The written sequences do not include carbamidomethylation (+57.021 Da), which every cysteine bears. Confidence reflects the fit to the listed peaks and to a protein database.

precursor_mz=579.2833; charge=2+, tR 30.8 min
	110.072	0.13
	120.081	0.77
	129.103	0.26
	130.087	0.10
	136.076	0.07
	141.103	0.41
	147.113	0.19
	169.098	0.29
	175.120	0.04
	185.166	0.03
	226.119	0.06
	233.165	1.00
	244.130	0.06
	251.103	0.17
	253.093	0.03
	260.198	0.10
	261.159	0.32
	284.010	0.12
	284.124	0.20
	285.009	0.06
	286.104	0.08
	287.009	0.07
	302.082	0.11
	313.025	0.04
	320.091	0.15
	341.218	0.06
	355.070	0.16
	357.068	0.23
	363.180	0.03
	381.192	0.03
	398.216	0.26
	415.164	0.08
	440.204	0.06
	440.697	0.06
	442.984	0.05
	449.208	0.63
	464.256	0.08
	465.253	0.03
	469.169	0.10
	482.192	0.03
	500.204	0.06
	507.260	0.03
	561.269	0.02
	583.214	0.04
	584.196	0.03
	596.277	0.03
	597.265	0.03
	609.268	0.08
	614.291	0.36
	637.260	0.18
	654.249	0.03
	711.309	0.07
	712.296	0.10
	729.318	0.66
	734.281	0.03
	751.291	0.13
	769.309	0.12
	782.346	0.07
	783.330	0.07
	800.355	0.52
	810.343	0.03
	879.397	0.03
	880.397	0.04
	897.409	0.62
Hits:
1. LFPADSEHNK: 99%
Modifications: none
Molecular formula: C51H76N14O17
Monoisotopic mass: 1156.5513 Da
Intensity explained: 76%
Backbone bonds with an ion: 7 of 9
Observed mass: 1156.552 Da
Marked peaks:
147.11,y1
398.22,y3
614.29,y5
729.32,y6
800.36,y7
261.16,b2
897.41,b8
449.21,b8 2+
129.10,y1-H2O
130.09,y1-NH3
244.13,y2-NH3
381.19,y3-NH3
596.28,y5-H2O
597.27,y5-NH3
711.31,y6-H2O
712.30,y6-NH3
782.35,y7-H2O
783.33,y7-NH3
440.70,y8-NH3 2+
879.40,b8-H2O
440.20,b8-H2O 2+
233.17,a2
141.10,int PA-CO
169.10,int PA
284.12,int PAD
469.17,int DSEH
637.26,int PADSEH
110.07,imm H
120.08,imm F
880.40,b8-H2O isotope

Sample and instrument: The sample under study is from Homo sapiens. Tandem mass spectra were obtained by HCD.